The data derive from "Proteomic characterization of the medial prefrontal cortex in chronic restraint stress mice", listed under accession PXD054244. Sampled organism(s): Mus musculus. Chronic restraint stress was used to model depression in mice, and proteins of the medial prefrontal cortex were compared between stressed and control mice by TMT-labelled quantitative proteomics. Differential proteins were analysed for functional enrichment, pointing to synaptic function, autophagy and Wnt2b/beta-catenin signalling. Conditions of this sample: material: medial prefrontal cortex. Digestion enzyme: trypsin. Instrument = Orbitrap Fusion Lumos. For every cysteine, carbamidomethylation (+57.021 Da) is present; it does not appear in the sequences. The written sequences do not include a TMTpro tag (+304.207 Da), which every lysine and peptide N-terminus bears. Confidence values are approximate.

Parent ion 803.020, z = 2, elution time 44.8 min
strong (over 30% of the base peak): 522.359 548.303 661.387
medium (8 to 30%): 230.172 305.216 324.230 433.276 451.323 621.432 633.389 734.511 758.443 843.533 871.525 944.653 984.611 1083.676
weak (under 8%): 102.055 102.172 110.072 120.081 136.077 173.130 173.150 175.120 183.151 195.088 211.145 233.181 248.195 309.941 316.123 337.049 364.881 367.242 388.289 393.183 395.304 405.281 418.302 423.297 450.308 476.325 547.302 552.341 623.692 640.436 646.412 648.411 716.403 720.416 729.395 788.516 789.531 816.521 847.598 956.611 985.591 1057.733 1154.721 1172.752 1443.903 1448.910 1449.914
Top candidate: QDLPILVAK
Reliability: 99%
Close rivals: n/a
Calculated monoisotopic mass: 1604.0158 Da
Measured neutral mass: 1604.025 Da
Order taken from the database: none
Fragment ions:
b2 548.303
b3 661.387
y2 522.359
b5 871.525
y6 944.653
y1 451.323
b6 984.611
y3 621.432
y4 734.511
b1 433.276
a3 633.389
b4 758.443
intact tag 305.216
int LPI 324.230
b7 1083.676
a5 843.533
int LP-CO 183.151
y7 1057.733
int LP 211.145
a1 405.281
int PILV 423.297
y5 847.598
b8 1154.721
y8 1172.752
a6 956.611